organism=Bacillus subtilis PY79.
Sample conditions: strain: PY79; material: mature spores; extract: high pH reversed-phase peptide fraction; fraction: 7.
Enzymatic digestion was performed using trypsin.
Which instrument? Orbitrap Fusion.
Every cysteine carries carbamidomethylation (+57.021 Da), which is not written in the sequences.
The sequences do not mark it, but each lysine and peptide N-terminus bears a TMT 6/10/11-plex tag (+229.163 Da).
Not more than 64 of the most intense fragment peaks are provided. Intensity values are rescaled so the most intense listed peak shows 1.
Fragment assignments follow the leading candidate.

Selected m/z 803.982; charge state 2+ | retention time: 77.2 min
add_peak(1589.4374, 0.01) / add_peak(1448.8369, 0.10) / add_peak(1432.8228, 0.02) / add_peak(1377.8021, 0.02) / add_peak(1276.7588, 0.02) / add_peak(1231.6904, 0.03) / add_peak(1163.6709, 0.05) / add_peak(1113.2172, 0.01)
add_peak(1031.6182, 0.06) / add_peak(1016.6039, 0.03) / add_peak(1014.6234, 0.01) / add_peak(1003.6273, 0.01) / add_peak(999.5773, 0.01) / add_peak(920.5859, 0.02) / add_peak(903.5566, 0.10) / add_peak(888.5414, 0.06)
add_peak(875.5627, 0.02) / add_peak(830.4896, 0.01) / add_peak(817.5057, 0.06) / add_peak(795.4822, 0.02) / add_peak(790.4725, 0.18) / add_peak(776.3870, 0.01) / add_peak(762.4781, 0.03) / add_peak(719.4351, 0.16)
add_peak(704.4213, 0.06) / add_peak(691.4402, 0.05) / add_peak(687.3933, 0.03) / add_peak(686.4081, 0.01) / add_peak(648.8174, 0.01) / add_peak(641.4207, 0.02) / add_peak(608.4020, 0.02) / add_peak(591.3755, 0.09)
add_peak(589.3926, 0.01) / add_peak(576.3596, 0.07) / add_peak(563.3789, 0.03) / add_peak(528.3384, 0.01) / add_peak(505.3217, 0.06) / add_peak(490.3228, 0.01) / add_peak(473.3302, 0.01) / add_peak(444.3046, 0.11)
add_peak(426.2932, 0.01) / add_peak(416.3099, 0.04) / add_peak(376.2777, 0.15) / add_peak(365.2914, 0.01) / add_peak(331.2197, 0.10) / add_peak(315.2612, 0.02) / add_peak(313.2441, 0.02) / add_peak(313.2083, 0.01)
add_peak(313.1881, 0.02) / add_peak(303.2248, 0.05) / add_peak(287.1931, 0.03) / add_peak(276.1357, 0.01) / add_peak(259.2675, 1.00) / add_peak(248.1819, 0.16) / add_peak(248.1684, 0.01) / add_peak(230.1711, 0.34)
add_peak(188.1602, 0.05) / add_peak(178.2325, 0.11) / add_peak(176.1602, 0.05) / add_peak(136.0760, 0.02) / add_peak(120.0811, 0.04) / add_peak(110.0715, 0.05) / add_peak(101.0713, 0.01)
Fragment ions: {"376.2777": "y1", "505.3217": "y2", "576.3596": "y3", "704.4213": "y4", "817.5057": "y5", "888.5414": "y6", "1016.6039": "y7", "1163.6709": "y8", "1276.7588": "y9", "331.2197": "b1", "444.3046": "b2", "591.3755": "b3", "719.4351": "b4", "790.4725": "b5", "903.5566": "b6", "1031.6182": "b7", "1231.6904": "b9", "686.4081": "y4-H2O", "687.3933": "y4-NH3", "999.5773": "y7-NH3", "426.2932": "b2-H2O", "303.2248": "a1", "416.3099": "a2", "563.3789": "a3", "691.4402": "a4", "762.4781": "a5", "875.5627": "a6", "1003.6273": "a7", "795.4822": "prec-NH3^2+", "276.1357": "int. FQ", "313.1881": "int. QAL", "101.0713": "imm. Q", "120.0811": "imm. F", "230.1711": "intact tag"}
Suggested sequence: TLFQALQAEK (secure, 99%)
Modified residues: only the fixed ones
Bond coverage: 9 of 9
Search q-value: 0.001
Source protein: Putative quinone oxidoreductase YhfP (yhfP, O07615)
Protein positions: 3-12
Taxon: Bacillus subtilis
Measured neutral mass: 1605.949 Da
Residues whose order the peaks leave open: none